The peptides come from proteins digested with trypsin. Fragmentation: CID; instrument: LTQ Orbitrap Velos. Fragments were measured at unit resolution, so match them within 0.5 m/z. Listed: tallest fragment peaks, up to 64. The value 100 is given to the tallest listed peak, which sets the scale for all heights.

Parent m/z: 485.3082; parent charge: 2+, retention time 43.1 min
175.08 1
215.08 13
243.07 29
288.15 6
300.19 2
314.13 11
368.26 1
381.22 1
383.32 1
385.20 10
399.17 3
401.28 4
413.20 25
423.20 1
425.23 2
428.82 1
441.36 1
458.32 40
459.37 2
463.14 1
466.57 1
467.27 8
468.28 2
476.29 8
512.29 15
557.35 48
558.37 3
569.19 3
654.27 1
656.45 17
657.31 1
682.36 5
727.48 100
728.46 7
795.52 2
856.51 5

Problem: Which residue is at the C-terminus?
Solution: R (arginine).

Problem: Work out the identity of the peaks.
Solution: y7 at 727.48; y5 at 557.35; y4 at 458.32; b2 at 243.07; b4 at 413.20; y6 at 656.45; b5 at 512.29; a2 at 215.08; b3 at 314.13; a4 at 385.20; prec-H2O++ at 476.29; y7 13C at 728.46; y2 at 288.15; b7 at 682.36; y8 at 856.51; y3 at 401.28; y5 13C at 558.37; b6 at 569.19; b8 at 795.52; y4 13C at 459.37; y6 13C at 657.31; y1 at 175.08

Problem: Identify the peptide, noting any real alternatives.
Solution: IEAVVGIIR
Reliability: 99%
Next best: none found

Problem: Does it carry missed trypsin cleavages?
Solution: There are none.